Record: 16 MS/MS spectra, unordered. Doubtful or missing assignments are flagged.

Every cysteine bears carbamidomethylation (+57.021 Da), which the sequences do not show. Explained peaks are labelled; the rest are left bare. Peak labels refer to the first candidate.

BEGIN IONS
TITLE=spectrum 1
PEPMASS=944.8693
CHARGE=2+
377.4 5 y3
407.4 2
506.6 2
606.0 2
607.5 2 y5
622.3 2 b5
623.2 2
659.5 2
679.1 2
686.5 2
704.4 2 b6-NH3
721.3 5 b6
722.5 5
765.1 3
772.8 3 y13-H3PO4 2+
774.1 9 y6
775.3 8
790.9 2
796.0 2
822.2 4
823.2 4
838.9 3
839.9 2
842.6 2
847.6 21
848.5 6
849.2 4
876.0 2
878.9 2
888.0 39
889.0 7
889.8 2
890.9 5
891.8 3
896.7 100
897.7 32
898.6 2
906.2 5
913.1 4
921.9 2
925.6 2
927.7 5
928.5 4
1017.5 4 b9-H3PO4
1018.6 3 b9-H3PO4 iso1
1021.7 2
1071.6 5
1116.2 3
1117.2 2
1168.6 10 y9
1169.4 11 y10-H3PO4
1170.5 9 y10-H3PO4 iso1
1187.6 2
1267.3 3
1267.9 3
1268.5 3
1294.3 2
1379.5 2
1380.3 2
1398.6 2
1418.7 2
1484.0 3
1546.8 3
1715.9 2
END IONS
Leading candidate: VFCSQVS(ph)NLS(ph)TEMAR
Reliability: strong, 90%
Lower-ranked matches: VFCSQVS(ph)NLST(ph)EMAR (very weak, 5%)
Positional isomers that this scan does not fully resolve.
Modifications: phosphorylation on S7 and phosphorylation on S10

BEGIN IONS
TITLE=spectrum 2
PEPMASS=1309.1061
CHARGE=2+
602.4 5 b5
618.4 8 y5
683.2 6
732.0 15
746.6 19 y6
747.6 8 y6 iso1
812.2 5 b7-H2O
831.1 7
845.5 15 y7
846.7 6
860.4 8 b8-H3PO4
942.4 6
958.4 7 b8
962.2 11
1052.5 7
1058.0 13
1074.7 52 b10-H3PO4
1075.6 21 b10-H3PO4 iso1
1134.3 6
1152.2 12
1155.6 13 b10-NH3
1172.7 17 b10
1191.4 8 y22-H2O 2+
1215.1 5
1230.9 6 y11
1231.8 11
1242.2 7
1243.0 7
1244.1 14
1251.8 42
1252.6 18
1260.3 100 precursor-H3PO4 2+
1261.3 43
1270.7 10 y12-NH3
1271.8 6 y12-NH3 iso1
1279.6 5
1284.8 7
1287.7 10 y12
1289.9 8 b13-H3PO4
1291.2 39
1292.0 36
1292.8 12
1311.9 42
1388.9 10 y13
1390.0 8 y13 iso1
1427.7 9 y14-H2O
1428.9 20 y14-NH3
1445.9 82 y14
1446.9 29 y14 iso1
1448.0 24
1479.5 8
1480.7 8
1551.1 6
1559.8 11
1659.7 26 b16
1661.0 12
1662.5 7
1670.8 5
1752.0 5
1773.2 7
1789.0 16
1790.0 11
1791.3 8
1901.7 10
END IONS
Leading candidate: AFS(ph)ESDIQTLGTGNTGLVQSQLDR
Reliability: weak, 60%
Lower-ranked matches: AFSES(ph)DIQTLGTGNTGLVQSQLDR (very weak, 35%)
Positional isomers that this scan does not fully resolve.

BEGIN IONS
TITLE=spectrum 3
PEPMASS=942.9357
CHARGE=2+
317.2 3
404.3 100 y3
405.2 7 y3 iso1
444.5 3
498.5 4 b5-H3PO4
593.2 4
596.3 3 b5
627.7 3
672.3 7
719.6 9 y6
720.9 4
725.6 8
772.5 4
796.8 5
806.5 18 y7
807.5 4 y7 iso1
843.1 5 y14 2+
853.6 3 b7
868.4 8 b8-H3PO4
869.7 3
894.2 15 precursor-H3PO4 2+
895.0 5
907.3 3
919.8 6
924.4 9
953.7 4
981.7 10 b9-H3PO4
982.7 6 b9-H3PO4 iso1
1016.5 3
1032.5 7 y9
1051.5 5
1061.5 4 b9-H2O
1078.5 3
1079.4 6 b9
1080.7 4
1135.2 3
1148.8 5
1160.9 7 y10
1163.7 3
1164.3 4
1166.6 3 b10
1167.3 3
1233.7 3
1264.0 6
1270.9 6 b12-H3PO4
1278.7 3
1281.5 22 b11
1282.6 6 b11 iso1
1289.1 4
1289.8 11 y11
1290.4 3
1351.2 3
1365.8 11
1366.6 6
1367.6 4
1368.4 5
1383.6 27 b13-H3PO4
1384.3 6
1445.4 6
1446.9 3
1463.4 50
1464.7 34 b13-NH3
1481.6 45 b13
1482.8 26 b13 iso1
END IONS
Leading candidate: SLS(ph)DIEQLLSDSIPCK
Reliability: moderate, 65%
Lower-ranked matches: S(ph)LSDIEQLLSDSIPCK (very weak, 30%)
Positional isomers that this scan does not fully resolve.

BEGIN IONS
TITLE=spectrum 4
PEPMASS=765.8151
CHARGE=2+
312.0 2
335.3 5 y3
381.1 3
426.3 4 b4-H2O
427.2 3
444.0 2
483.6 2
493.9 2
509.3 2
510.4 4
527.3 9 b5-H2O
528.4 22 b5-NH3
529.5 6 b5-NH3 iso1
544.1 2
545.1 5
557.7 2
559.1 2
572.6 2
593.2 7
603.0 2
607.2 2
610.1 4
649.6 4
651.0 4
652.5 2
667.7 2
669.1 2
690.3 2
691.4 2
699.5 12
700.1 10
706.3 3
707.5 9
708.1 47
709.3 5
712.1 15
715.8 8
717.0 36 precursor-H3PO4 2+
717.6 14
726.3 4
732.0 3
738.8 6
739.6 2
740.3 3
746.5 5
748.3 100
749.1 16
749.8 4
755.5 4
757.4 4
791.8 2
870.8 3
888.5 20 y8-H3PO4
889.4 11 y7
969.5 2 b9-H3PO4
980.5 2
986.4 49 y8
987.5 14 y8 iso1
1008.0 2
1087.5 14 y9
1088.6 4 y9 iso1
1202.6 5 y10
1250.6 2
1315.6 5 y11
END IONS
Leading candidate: QSLDTPS(ph)EEETSK
Reliability: moderate, 70%
Lower-ranked matches: QSLDTPSEEETS(ph)K (very weak, 15%); QSLDTPSEEET(ph)SK (very weak, 15%)
Positional isomers that this scan does not fully resolve.

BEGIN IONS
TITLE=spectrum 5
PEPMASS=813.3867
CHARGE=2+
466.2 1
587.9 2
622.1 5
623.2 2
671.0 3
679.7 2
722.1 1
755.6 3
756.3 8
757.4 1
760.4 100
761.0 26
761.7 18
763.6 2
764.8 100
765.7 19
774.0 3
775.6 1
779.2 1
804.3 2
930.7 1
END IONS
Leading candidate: unidentified

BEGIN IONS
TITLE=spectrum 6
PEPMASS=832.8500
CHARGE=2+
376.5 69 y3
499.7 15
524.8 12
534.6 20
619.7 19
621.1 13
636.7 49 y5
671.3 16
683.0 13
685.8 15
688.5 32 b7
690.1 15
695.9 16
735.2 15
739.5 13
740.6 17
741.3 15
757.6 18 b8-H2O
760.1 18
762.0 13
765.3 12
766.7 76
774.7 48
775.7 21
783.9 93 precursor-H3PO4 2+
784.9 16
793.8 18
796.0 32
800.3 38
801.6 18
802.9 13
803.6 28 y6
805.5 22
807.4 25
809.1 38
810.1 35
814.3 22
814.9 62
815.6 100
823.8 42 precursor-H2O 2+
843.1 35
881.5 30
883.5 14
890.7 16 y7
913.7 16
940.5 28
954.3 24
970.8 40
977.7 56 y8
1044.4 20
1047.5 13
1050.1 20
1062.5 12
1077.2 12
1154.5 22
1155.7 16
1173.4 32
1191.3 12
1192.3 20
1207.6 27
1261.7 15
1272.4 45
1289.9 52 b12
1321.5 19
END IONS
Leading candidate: ASNANTESSS(ph)FISNR
Reliability: weak, 60%
Lower-ranked matches: ASNANTESS(ph)SFISNR (very weak, 25%); ASNANTES(ph)SSFISNR (very weak, 10%)
Positional isomers that this scan does not fully resolve.

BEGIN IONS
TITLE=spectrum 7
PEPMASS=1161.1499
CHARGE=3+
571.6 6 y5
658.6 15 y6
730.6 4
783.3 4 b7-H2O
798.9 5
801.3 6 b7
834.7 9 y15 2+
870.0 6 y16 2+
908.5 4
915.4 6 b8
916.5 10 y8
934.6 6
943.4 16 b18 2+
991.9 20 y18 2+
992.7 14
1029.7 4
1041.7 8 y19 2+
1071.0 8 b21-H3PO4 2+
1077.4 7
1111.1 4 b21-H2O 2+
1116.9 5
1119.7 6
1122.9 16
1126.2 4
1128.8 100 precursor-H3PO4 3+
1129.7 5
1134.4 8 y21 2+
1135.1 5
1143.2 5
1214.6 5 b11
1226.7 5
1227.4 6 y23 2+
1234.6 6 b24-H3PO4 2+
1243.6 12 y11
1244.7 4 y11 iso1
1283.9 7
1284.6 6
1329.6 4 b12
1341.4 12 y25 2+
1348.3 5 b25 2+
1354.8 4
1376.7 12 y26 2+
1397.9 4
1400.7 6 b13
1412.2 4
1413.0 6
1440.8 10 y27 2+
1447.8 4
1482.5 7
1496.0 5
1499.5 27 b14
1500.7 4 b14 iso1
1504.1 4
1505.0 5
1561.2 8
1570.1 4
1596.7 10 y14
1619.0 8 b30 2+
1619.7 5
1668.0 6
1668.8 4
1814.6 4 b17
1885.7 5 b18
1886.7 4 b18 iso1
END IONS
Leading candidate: ESQEQQANNNADAVDEAAGS(ph)EPTEEESPIDVK
Reliability: very strong, 98%
Modifications: phosphorylation on S20

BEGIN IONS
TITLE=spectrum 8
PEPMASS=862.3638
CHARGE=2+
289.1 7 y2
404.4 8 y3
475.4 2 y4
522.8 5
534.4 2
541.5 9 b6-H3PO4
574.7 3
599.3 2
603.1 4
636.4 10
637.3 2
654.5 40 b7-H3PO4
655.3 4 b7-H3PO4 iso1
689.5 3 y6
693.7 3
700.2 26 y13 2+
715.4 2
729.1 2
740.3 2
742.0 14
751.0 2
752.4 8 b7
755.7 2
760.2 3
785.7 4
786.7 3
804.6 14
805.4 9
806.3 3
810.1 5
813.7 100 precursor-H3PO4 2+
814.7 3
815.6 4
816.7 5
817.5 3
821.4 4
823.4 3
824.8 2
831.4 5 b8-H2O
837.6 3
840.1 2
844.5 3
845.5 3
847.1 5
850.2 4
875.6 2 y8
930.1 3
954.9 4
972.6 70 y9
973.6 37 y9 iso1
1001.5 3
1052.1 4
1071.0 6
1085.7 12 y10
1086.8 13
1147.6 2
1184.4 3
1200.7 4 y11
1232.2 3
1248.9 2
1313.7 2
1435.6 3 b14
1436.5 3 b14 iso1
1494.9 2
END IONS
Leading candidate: GST(ph)PTDLPGEDVADNR
Reliability: weak, 60%
Lower-ranked matches: GS(ph)TPTDLPGEDVADNR (very weak, 35%)
Positional isomers that this scan does not fully resolve.

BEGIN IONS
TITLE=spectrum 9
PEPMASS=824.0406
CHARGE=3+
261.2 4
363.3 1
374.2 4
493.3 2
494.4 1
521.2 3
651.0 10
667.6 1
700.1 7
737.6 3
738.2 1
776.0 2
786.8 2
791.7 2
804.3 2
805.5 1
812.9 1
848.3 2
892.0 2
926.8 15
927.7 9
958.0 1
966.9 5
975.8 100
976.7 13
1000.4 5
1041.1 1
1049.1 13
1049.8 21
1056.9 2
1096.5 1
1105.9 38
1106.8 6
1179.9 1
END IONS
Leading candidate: unknown

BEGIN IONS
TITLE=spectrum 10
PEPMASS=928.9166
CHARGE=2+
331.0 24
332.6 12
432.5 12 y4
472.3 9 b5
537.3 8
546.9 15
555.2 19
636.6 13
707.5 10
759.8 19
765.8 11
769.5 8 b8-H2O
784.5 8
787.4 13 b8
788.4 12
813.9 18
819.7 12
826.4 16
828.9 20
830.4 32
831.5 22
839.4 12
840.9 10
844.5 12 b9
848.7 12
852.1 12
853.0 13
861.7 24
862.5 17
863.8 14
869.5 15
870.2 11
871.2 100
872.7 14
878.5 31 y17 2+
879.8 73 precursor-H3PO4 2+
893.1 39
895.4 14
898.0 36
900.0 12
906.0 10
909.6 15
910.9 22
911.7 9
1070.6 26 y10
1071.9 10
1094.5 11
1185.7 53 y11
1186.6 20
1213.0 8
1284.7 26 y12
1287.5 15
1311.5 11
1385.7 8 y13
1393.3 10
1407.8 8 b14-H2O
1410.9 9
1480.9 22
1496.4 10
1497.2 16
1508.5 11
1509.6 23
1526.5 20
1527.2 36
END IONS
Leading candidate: TVAAETVN(deam)GS(ph)SNVNTPSK
Reliability: weak, 50%
Lower-ranked matches: TVAAETVN(deam)GSS(ph)NVNTPSK (weak, 45%)
Positional isomers that this scan does not fully resolve.

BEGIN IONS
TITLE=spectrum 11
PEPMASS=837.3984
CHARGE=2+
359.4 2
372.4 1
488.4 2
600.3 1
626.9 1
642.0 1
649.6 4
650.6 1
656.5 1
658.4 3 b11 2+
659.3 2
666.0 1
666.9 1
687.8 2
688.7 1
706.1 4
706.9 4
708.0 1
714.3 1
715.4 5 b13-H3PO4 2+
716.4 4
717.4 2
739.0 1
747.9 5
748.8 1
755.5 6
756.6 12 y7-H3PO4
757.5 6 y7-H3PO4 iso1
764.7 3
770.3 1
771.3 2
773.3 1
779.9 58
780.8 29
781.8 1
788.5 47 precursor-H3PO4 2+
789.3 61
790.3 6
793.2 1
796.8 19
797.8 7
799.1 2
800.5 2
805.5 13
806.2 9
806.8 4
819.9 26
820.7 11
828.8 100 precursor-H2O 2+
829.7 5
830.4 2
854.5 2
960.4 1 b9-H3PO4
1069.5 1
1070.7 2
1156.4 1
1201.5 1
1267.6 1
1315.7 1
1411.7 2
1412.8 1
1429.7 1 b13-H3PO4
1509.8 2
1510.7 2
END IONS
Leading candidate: EIM(ox)QSSKS(ph)AQELVK
Reliability: strong, 90%
Lower-ranked matches: EIM(ox)QSS(ph)KSAQELVK (very weak, 5%)
Positional isomers that this scan does not fully resolve.
Modifications: oxidation on M3 and phosphorylation on S8

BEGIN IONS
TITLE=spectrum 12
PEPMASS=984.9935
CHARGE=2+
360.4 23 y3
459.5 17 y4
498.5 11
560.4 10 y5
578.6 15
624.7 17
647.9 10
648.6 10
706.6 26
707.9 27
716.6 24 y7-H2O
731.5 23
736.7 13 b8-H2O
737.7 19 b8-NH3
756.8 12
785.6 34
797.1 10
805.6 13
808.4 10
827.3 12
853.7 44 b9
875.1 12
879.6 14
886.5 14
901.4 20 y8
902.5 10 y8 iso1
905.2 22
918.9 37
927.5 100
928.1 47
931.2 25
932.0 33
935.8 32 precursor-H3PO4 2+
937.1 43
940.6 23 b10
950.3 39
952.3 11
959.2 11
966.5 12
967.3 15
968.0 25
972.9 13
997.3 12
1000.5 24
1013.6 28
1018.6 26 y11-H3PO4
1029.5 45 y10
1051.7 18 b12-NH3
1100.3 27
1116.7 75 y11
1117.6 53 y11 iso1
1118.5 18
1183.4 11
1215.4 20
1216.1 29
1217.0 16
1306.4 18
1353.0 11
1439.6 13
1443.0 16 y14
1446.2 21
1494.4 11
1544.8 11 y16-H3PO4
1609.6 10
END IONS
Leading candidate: LVGGVTNLVSGAS(ph)SSTVANR
Reliability: very weak, 35%
Lower-ranked matches: LVGGVTNLVSGASSS(ph)TVANR (very weak, 30%); LVGGVTNLVSGASS(ph)STVANR (very weak, 30%)
Positional isomers that this scan does not fully resolve.

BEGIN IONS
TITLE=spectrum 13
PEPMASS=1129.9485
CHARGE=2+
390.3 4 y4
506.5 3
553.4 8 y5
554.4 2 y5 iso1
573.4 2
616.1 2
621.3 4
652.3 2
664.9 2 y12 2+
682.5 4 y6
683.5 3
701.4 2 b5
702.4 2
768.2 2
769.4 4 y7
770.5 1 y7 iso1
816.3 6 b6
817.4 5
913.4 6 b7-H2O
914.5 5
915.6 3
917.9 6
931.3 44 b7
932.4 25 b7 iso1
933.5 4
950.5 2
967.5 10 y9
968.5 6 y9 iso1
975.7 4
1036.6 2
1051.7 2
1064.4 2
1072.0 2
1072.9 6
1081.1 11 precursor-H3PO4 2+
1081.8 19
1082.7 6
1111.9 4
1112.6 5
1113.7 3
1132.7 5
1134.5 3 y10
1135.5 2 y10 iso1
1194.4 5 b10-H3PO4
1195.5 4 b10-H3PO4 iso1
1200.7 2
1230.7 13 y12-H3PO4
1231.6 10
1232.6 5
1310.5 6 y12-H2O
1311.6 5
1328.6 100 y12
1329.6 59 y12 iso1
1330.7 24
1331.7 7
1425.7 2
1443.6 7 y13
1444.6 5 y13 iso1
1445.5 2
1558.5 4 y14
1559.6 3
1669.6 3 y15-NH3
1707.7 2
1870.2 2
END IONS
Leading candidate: FYDFQDDPPS(ph)PTSEYGSAR
Reliability: strong, 90%
Modifications: phosphorylation on S10

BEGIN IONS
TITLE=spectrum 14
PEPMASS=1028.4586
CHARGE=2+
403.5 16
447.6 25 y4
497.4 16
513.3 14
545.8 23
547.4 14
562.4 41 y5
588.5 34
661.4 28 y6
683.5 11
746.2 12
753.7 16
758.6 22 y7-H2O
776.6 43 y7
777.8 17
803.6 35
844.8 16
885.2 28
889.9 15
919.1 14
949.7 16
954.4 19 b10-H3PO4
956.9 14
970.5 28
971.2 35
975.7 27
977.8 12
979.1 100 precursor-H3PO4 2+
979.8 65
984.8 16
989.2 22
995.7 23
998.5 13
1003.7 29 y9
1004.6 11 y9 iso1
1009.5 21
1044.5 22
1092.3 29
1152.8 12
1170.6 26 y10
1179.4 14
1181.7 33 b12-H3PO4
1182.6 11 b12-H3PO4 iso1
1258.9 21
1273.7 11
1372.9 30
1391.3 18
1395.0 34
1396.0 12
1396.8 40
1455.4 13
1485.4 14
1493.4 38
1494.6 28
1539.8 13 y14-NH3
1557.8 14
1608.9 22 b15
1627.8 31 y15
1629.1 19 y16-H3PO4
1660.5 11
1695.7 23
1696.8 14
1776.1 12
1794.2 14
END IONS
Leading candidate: AQEVAADSLS(ph)NLDVDGQSR selected as M+1
Reliability: very strong, 98%
Modifications: phosphorylation on S10

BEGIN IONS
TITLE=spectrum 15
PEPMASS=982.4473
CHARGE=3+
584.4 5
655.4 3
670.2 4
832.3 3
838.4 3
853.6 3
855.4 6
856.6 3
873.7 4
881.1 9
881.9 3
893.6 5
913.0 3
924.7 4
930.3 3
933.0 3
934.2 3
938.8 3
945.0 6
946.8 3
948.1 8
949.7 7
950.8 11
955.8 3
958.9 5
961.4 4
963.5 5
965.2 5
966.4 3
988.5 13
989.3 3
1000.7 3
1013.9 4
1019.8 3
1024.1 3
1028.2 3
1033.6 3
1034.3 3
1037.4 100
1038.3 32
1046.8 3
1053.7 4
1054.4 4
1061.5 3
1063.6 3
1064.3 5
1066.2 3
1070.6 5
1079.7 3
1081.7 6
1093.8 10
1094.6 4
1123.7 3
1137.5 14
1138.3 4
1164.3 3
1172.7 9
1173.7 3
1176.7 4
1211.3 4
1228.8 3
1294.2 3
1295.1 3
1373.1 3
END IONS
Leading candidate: no confident match

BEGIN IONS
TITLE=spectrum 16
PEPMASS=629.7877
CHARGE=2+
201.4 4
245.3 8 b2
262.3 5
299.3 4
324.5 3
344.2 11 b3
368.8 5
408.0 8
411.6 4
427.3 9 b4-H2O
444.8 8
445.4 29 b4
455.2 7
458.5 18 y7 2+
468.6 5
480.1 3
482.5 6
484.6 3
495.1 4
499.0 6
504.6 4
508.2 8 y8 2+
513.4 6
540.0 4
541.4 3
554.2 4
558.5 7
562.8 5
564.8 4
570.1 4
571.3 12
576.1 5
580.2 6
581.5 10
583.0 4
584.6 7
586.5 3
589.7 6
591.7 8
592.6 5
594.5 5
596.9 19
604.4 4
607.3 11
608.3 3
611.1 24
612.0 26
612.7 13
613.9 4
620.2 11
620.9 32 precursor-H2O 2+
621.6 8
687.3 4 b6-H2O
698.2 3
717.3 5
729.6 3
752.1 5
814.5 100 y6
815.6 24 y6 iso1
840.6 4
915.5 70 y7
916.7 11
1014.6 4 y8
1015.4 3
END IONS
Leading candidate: N(deam)EVTPYLVS(ph)R
Reliability: strong, 90%
Lower-ranked matches: N(deam)EVTPY(ph)LVSR (very weak, 10%)
Positional isomers that this scan does not fully resolve.
Modifications: deamidation on N1 and phosphorylation on S9

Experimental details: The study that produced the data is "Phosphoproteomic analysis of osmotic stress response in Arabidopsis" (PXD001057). Organism(s): Arabidopsis thaliana. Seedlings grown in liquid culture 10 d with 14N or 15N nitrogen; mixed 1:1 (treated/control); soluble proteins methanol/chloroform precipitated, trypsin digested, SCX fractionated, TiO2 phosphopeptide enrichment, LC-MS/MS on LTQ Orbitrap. Data acquired on LTQ Orbitrap. The fragment scans are low resolution (about ±0.5 m/z).